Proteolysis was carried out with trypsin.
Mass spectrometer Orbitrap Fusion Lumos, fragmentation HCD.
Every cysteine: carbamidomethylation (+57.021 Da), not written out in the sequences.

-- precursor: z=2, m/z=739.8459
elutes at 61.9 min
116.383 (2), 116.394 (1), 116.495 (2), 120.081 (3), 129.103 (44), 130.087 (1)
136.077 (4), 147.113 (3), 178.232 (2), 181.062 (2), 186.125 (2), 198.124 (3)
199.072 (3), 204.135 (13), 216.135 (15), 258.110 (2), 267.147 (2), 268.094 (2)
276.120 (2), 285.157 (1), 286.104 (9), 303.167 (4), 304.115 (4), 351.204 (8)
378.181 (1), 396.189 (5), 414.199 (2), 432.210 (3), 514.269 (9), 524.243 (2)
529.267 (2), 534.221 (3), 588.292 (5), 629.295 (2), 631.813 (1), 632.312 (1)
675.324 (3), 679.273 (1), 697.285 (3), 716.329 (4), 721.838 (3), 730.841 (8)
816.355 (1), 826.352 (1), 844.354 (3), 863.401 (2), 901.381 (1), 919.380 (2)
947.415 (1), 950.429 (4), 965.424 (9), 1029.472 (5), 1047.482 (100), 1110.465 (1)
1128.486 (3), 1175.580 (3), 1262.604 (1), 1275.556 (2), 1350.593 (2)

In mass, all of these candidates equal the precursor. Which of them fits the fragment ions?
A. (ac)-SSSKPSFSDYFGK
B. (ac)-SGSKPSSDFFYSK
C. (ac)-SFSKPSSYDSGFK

The answer is A. b and y ions matched: 21 for A, 2 for B and 5 for C.

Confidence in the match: confident
Fragment annotation: F immonium 120.081; y1-H2O+ 129.103; y1-NH3+ 130.087; Y immonium 136.077; y1+ 147.113; y2-H2O+ 186.125; int(SK-H2O) 198.124; b2-H2O+ 199.072; y2+ 204.135; int(SK) 216.135; a3+ 276.120; int(SSK-H2O) 285.157; b3-H2O+ 286.104; int(SSK) 303.167; b3+ 304.115; y3+ 351.204; b4-H2O+ 414.199; b4+ 432.210; y4+ 514.269; y9++ 524.243; b5+ 529.267; int(PSFSD) 534.221; y10++ 588.292; y5+ 629.295; y11++ 631.813; y11++ M+1 632.312; y12++ 675.324; int(PSFSDY) 697.285; y6+ 716.329; precursor-H2O++ 730.841; y7+ 863.401; b9-H2O+ 947.415; y8+ 950.429; b9+ 965.424; y9-H2O+ 1029.472; y9+ 1047.482; b10+ 1128.486; y10+ 1175.580; y11+ 1262.604; b11+ 1275.556